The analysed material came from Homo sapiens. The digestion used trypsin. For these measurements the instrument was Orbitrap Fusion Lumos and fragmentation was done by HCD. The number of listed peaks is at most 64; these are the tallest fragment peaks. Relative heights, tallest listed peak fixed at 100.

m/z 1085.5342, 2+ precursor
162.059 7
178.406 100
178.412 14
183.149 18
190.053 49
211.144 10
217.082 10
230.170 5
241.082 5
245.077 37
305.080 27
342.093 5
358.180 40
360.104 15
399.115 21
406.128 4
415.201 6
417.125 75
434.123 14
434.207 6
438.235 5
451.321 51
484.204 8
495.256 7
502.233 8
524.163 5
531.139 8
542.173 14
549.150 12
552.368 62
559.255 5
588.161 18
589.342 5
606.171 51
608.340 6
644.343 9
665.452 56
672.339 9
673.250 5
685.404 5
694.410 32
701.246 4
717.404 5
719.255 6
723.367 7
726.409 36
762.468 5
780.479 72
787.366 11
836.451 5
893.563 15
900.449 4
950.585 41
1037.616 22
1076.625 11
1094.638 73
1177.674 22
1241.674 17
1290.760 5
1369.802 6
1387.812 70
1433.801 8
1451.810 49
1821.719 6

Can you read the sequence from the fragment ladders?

Precursor m/z = 1085.5342, charge = 2+, neutral mass = 2169.054 Da.

y series, reading in from the C-terminus, initial value water plus a proton (19.018):
y1 451.321: +432.303 = K(+304.21)
y2 552.368: +101.047 = T
y3 665.452: +113.084 = L/I
y4 780.479: +115.027 = D
y5 893.563: +113.084 = L/I
y6 950.585: +57.022 = G
y7 1037.616: +87.031 = S
y8 1094.638: +57.022 = G
y9 1241.674: +147.036 = M(+15.99)
y11 1451.810: +210.136 = a gap, perhaps L/I + P
From the last y ion to the intact peptide (MH+): 718.25 = an unassigned stretch

b ladder (N-terminus first), start = proton (1.007):
b1 190.053: +189.046 = M(+15.99) with the terminal +42.01
b2 305.080: +115.027 = D
b3 434.123: +129.043 = E
b4 549.150: +115.027 = D
b5 606.171: +57.021 = G
b6 719.255: +113.084 = L/I

Reading, N- to C-terminus: (+42.01)-M(+15.99)DEDGL<gap 210.136>M(+15.99)GSGLDLTK(+304.21) (unresolved stretches are given as masses). Each L may be isoleucine.

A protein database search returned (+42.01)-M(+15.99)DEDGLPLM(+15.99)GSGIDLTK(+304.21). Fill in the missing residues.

- PL: calculated 210.137, observed 210.136
The whole peptide comes to 2169.051 Da, against 2169.054 measured.

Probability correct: 0.99
Fragment assignments: 162.059 (a1), 183.149 (int(LP-28)), 190.053 (b1), 211.144 (int(LP)), 217.082 (int(DE-28)), 241.082 (b2-64), 245.077 (int(DE)), 305.080 (b2), 342.093 (int(DED-18)), 358.180 (int(PLM(+15.99))), 360.104 (int(DED)), 406.128 (a3), 415.201 (int(PLM(+15.99)G)), 417.125 (int(DEDG)), 434.123 (b3), 451.321 (y1), 502.233 (int(PLM(+15.99)GS)), 531.139 (b4-18), 542.173 (b5-64), 549.150 (b4), 552.368 (y2), 559.255 (int(PLM(+15.99)GSG)), 588.161 (b5-18), 606.171 (b5), 665.452 (y3), 694.410 (y11-64^2), 701.246 (b6-18), 717.404 (y11-18^2), 719.255 (b6), 726.409 (y11^2), 762.468 (y4-18), 780.479 (y4), 893.563 (y5), 950.585 (y6), 1037.616 (y7), 1076.625 (y8-18), 1094.638 (y8), 1177.674 (y9-64), 1241.674 (y9), 1290.760 (y10-64), 1387.812 (y11-64), 1433.801 (y11-18), 1451.810 (y11)